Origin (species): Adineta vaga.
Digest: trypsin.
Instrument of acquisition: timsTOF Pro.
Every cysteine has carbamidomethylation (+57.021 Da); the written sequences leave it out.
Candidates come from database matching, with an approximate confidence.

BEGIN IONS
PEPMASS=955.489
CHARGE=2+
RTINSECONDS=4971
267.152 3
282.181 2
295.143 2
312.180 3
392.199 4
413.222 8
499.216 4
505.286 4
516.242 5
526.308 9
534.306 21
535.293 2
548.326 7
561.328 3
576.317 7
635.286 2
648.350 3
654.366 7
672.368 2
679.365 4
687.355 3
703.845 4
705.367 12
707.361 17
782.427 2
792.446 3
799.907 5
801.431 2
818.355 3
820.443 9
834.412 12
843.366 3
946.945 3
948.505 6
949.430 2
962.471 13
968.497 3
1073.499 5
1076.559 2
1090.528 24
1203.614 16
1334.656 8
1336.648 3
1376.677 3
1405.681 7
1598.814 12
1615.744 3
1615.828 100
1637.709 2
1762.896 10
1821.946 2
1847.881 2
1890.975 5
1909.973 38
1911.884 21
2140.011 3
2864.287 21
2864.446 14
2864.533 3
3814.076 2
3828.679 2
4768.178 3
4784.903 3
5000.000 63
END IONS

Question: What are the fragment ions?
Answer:
534.306: y4
648.350: y5 +N
705.367: y6 +G
834.412: y7 +E
962.471: y8 +Q
1090.528: y9 +Q
1203.614: y10 +I
1334.656: y11 +M
1405.681: y12 +A
1615.828: y14 +PL
1762.896: y15 +F
295.143: b2 +FF
392.199: b3 +P
505.286: b4 +L
576.317: b5 +A
707.361: b6 +M
820.443: b7 +I
948.505: b8 +Q
1076.559: b9 +Q
1376.677: b12 +EGN
1073.499: y9-NH3
1598.814: y14-NH3
799.907: y14-NH3^2
267.152: a2
548.326: a5
679.365: a6
792.446: a7
1909.973: parent
282.181: internal PLA
413.222: internal PLAM
526.308: internal PLAMI
654.366: internal PLAMIQ

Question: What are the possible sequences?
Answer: FFPLAMIQQEGNPYVR
How sure: firm
Alternatives: nothing close

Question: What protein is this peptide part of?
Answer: RING-type domain-containing protein (OXD698_LOCUS42715, A0A820DV73, Adineta steineri), residues 334 to 349 (not unique: other genes encoding it, 1).